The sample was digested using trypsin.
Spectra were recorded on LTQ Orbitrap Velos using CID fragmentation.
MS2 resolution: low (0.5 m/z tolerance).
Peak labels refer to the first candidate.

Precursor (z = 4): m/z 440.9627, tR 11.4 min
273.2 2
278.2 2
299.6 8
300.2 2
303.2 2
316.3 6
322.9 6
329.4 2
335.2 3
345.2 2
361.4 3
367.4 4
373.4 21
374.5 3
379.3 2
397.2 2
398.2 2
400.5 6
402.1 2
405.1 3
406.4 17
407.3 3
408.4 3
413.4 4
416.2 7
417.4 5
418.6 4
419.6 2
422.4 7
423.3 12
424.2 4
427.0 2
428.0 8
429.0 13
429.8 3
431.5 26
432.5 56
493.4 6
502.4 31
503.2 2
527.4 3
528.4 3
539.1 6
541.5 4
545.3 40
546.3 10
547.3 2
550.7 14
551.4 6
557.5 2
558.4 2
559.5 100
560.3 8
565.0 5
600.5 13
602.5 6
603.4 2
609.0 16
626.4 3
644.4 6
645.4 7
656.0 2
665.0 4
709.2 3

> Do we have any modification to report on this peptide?
No, nothing to report.

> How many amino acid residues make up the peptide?
Residues: 14.

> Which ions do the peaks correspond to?
502.4 -> y7²⁺, 559.5 -> y8²⁺, 373.4 -> y8³⁺, 609.0 -> y9²⁺, 406.4 -> y9³⁺, 345.2 -> b3, 416.2 -> b4, 545.3 -> b5, 644.4 -> b6, 546.3 -> b5+i

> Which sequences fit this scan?
KSEAEVNEQDYHRR [near certain]